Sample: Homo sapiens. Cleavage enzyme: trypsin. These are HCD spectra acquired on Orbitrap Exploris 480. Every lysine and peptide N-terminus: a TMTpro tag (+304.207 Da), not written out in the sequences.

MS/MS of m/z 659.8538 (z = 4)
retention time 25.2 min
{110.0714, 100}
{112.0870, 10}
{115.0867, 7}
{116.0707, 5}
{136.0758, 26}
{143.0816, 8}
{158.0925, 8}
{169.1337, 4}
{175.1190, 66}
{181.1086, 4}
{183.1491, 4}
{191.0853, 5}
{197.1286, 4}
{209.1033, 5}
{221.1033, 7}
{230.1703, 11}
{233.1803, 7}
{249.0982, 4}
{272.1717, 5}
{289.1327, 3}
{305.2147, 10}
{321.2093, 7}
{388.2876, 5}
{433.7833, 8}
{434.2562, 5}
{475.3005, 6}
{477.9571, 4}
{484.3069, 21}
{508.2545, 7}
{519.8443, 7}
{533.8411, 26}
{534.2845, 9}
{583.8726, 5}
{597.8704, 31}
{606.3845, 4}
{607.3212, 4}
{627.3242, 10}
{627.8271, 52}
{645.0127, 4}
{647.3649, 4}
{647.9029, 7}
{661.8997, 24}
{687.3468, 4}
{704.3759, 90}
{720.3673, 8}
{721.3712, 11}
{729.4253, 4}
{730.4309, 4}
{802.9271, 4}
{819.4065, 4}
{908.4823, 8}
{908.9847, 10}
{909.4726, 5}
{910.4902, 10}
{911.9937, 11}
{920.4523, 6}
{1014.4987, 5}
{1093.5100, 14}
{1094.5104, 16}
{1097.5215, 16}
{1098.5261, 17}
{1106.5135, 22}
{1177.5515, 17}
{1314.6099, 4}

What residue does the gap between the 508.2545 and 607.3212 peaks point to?
The step is 99.0667; valine (V) has residue mass 99.0684 and matches it.

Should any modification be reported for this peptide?
No modifications to list.

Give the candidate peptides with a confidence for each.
{"EKTVQQHAGETDPVTTMR": 0.99}

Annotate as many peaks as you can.
175.1190 (y1) | 508.2545 (y4) | 607.3212 (y5) | 704.3759 (y6) | 819.4065 (y7) | 920.4523 (y8) | 1106.5135 (y10) | 1177.5515 (y11) | 1314.6099 (y12) | 434.2562 (b1) | 433.7833 (b2++) | 484.3069 (b3++) | 533.8411 (b4++) | 597.8704 (b5++) | 661.8997 (b6++) | 730.4309 (b7++) | 645.0127 (b12+++) | 158.0925 (y1-NH3) | 289.1327 (y2-NH3) | 687.3468 (y6-NH3) | 475.3005 (b3-H2O++) | 169.1337 (PV-CO internal) | 181.1086 (HA-CO internal) | 197.1286 (PV internal) | 209.1033 (HA internal) | 110.0714 (imm H) | 112.0870 (imm R-NH3) | 305.2147 (tag ion)

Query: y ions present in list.
y1, y4, y5, y6, y7, y8, y10, y11 and y12.

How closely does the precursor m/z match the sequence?
The calculated m/z is 659.8544, so the error is -0.9 ppm.

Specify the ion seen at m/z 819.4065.
m/z: 819.4065 | Ion: y7 | Description: the last 7 residues (DPVTTMR), charge 1+

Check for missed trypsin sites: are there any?
Cleavage did not occur after K2; the total is 1.